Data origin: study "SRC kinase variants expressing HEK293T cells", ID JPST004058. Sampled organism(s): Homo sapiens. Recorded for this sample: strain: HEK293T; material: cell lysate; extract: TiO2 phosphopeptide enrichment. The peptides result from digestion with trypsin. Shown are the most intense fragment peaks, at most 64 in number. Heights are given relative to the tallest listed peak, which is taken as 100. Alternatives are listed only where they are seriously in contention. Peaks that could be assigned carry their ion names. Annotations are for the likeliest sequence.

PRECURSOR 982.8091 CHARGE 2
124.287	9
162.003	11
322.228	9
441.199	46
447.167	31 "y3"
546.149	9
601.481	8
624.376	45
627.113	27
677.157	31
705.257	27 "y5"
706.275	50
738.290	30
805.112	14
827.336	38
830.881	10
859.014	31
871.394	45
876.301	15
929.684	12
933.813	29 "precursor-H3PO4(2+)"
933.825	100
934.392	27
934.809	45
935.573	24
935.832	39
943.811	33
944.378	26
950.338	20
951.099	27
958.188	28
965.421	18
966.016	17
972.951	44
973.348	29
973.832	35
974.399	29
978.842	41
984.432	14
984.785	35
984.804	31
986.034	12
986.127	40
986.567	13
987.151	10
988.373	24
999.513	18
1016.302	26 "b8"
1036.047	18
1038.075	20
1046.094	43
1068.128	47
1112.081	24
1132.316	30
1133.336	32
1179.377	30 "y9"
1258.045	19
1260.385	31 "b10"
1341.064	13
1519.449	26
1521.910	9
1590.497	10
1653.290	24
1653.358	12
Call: KMS[+79.9663]DDEDDDEEEY[+79.9663]GK
Reliability: 0.90
Theoretical neutral mass: 1963.5955 Da
Cleavages seen: 4 of 14
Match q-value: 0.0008
Protein: Transcription elongation factor SPT6 (SUPT6H, Q7KZ85)
Precursor neutral mass: 1963.604 Da
Residues whose order the peaks leave open: K1-E6, D9-E10, Y13-K15